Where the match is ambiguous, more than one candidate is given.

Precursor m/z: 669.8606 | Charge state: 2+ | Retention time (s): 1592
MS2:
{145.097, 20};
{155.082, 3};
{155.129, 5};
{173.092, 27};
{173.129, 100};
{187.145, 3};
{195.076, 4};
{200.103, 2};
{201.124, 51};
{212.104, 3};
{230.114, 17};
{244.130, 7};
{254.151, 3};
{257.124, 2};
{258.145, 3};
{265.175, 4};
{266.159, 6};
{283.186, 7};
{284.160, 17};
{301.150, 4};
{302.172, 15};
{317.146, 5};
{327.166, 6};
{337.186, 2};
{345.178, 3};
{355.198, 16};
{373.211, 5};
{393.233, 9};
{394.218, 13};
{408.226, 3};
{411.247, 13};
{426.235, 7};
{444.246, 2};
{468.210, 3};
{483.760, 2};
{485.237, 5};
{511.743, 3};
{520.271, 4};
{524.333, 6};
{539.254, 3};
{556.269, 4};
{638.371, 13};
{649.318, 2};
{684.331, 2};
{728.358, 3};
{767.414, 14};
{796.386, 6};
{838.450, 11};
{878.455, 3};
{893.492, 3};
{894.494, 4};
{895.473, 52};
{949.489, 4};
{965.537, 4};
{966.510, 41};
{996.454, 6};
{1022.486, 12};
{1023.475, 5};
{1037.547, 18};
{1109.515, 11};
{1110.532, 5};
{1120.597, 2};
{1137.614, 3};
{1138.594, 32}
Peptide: TVTAAGAENIQQK(+8) (high)
PTMs: a heavy SILAC label on K13 | Chemical formula: C49[13C]6H95N15[15N]2O21 | Calculated monoisotopic mass: 1337.7030 Da | Precursor error: +2.7 ppm | Backbone bonds with an ion: 11 of 12 | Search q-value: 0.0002 | Measured neutral mass: 1337.707 Da
Labelled peaks:
* 173.129 = a(2)
* 895.473 = y(8)
* 201.124 = b(2)
* 966.510 = y(9)
* 1138.594 = y(11)
* 173.092 = internal TA
* 145.097 = internal TA-28
* 1037.547 = y(10)
* 284.160 = b(3)-18
* 355.198 = b(4)-18
* 302.172 = b(3)
* 767.414 = y(6)
* 638.371 = y(5)
* 411.247 = y(3)
* 394.218 = y(3)-17
* 838.450 = y(7)
* 393.233 = y(3)-18
* 426.235 = b(5)-18
* 283.186 = y(2)
* 244.130 = internal TAA
* 524.333 = y(4)
* 266.159 = y(2)-17
* 155.129 = y(1)
* 485.237 = internal ENIQ
* 373.211 = b(4)
* 949.489 = y(9)-17
* 265.175 = y(2)-18
* 301.150 = internal TAAG
* 878.455 = y(8)-17
* 155.082 = internal TA-18
* 257.124 = internal QQ
* 444.246 = b(5)
* 483.760 = y(9)^2+
* 200.103 = internal AAG

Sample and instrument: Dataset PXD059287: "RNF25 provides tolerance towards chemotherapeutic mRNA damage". Organism: Homo sapiens. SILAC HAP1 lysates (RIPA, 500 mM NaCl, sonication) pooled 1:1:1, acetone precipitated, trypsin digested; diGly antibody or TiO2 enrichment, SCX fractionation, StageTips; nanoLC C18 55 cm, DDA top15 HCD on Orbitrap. Sample details: strain: HAP1; material: cells; dose: 5 µM; time: 4 hours; extract: diGly (ubiquitin remnant) peptide enrichment. The proteins were cleaved with trypsin. Fragmentation was carried out by HCD, with Q Exactive Plus as the instrument.